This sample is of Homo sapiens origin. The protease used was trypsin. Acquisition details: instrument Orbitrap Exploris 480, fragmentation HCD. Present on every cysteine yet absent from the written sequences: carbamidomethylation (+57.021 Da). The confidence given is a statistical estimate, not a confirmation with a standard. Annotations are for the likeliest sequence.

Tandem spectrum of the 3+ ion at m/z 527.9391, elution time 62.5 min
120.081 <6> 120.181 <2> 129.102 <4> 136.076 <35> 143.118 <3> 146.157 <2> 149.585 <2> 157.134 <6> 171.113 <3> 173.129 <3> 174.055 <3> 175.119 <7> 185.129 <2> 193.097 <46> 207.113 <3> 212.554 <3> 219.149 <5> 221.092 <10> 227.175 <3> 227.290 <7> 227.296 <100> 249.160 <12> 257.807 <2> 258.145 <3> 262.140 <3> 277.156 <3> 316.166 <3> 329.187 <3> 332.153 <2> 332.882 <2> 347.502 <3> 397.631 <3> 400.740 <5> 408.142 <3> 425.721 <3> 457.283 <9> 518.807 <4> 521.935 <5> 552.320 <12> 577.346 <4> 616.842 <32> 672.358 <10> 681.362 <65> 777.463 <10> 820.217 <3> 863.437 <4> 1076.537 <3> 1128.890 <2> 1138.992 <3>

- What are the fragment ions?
  immonium Y: 136.08
y1+: 175.12
a2+: 193.10
b2+: 221.09
internal-LL: 227.18
y6++: 400.74
y7++: 457.28
p-H2O+++: 521.94
y8++: 552.32
y9++: 616.84
y10-H2O++: 672.36
y10++: 681.36

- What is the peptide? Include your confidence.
  GYEEW(kyn)LLNEIRR [0.90]

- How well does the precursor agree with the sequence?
  Using the theoretical m/z of 527.9388, one obtains an error of +0.5 ppm.